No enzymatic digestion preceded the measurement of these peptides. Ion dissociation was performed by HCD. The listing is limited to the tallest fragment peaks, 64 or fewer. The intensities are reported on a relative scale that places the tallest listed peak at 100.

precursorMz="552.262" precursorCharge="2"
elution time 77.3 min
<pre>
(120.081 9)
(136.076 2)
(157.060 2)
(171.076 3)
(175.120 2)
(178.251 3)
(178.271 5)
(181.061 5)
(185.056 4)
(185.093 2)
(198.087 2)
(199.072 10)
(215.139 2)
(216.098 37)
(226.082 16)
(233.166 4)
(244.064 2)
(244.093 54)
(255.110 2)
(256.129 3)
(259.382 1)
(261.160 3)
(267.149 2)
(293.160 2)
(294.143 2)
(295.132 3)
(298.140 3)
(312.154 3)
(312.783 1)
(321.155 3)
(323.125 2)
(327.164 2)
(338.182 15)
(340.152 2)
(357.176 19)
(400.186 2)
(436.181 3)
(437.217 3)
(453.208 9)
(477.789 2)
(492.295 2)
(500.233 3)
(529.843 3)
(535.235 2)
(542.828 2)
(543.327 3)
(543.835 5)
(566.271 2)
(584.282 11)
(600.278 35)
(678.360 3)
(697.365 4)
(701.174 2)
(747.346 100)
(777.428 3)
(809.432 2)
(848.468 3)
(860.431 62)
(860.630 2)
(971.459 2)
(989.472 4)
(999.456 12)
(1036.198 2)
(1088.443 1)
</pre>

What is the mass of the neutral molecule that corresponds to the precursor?
Mass (neutral) 1102.509 Da, computed as (m/z − 1.00728) × 2.

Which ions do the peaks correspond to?
y2 +RY at 338.182, y3 +D at 453.208, y4 +F at 600.278, y5 +F at 747.346, y6 +I at 860.431, y7 +E at 989.472, b2 +NE at 244.093, b3 +I at 357.176, y2-17 at 321.155, y3-17 at 436.181, y7-18 at 971.459, b2-18 at 226.082, b3-17 at 340.152, a2 at 216.098, internal IF-28 at 233.166, internal IF at 261.160, internal FFDR at 566.271, F immonium at 120.081, Y immonium at 136.076

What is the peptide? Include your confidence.
NEIFFDRY (firm, 99%)

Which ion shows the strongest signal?
The peak at m/z 747.346 comes from y5, that is, the last 5 residues (FFDRY), charge 1+.